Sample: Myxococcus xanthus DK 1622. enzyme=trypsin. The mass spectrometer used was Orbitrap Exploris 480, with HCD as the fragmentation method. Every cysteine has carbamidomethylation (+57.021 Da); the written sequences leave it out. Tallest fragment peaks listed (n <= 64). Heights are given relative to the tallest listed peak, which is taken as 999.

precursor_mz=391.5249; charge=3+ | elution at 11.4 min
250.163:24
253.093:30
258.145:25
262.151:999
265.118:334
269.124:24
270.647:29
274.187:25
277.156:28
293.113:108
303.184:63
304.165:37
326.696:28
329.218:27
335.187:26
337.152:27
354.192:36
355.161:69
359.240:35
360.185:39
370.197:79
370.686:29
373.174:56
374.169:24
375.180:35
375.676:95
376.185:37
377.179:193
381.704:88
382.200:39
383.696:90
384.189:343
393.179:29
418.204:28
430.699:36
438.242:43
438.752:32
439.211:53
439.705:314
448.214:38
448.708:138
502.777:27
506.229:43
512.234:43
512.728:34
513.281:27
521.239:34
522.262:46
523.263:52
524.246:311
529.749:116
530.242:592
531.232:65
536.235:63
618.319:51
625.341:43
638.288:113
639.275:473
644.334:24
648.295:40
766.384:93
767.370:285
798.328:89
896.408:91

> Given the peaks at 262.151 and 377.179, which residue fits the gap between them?
The spacing of 115.028 matches asparagine (N) with deamidation, whose residue mass is 115.027.

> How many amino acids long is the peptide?
9 residues.

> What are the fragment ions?
262.151 (y2 +SR); 377.179 (y3 +N[Deamidated]); 524.246 (y4 +F); 639.275 (y5 +D); 767.370 (y6 +K); 384.189 (y6++); 896.408 (y7 +E); 448.708 (y7++); 530.242 (y8++ +Y); 277.156 (b2 +IY); 375.180 (y6-H2O++); 375.676 (y6-NH3++); 439.705 (y7-H2O++); 521.239 (y8-H2O++); 258.145 (int EK); 265.118 (int YE-CO); 293.113 (int YE); 355.161 (int EKD-H2O); 373.174 (int EKD); 506.229 (int KDFN[Deamidated]); 536.235 (int YEKD)

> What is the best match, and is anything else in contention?
IYEKDFN[Deamidated]SR
Certainty: 99%